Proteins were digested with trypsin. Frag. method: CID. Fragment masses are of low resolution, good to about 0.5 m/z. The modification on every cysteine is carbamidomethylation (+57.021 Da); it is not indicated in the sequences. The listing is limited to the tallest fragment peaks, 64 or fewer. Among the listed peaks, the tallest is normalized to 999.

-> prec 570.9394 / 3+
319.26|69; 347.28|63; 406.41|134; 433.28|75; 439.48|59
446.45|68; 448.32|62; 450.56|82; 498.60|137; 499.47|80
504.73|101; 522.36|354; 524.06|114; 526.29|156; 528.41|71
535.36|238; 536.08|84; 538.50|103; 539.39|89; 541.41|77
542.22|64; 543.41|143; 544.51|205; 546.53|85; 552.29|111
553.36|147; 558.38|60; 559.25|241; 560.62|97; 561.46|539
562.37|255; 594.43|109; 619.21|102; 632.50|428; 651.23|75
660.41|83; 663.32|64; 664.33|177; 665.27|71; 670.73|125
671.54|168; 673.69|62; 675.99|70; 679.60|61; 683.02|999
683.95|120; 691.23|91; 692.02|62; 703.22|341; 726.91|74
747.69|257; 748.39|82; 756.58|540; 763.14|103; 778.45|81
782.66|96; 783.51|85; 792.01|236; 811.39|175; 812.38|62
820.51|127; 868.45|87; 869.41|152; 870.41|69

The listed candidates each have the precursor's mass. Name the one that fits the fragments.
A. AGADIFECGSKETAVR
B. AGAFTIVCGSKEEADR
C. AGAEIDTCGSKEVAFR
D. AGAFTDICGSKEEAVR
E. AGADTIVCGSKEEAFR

Answer: B
Counting the matched b and y ions gives 7 for A, 15 for B, 4 for C, 10 for D and 7 for E.

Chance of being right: 99%
Marked peaks: {"y5": 619.21, "y8++": 446.45, "y9++": 526.29, "y11++": 632.50, "y12++": 683.02, "y13++": 756.58, "y14++": 792.01, "b4": 347.28, "b5": 448.32, "b6": 561.46, "b7": 660.41, "b9++": 439.48, "b13++": 675.99, "b6-H2O": 543.41, "b8 or y15++": 820.51, "b6 13C": 562.37}